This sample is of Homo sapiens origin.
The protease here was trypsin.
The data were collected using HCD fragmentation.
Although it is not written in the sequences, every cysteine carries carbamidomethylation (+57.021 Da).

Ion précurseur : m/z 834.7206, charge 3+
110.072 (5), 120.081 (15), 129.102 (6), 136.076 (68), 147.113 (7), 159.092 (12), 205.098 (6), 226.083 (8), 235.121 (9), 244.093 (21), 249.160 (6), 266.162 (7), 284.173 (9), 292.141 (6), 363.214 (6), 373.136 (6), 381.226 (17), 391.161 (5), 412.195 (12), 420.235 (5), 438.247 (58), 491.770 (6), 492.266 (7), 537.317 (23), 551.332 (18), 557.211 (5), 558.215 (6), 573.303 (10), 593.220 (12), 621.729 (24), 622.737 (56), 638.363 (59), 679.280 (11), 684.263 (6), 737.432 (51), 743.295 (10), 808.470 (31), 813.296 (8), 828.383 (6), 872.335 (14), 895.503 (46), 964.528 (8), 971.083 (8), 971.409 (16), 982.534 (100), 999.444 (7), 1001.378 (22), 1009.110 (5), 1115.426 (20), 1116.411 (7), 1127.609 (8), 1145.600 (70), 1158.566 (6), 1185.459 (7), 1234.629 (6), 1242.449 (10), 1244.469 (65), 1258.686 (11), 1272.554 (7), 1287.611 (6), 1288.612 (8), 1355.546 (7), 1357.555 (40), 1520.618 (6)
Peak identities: {"y10": 982.534, "y11": 1145.600, "imm Y": 136.076, "b10": 1244.469, "y6": 638.363, "y4": 438.247, "b10^2": 622.737, "y7": 737.432, "y9": 895.503, "b11": 1357.555, "y8": 808.470, "y5": 537.317, "b8": 1001.378, "int(EN)": 244.093, "b9": 1115.426, "y3": 381.226, "b7": 872.335, "y12": 1258.686, "b11^2": 679.280, "y11^2": 573.303, "b6": 743.295, "int(PH)": 235.121, "y2": 284.173, "int(EN-H2O)": 226.083, "y10-H2O": 964.528, "y1": 147.113, "y2-H2O": 266.162, "y1-H2O": 129.102, "y3-H2O": 363.214, "int(GPH)": 292.141, "b12": 1520.618, "b9^2": 558.215, "int(EEN)": 373.136, "y10^2": 491.770, "imm H": 110.072, "y4-H2O": 420.235}
Ranking: {"[-17.0265]-QSRPCMEENELYSSAVTVGPHK": 0.99}
Modifications: cyclisation to pyroglutamate on the N-terminus | Formula: C105H164N30O37S2 | Explained intensity: 78% | From protein: Docking protein 2 (DOK2, O60496) | Position in protein: 128-149 | Order taken from the database: Q1-M6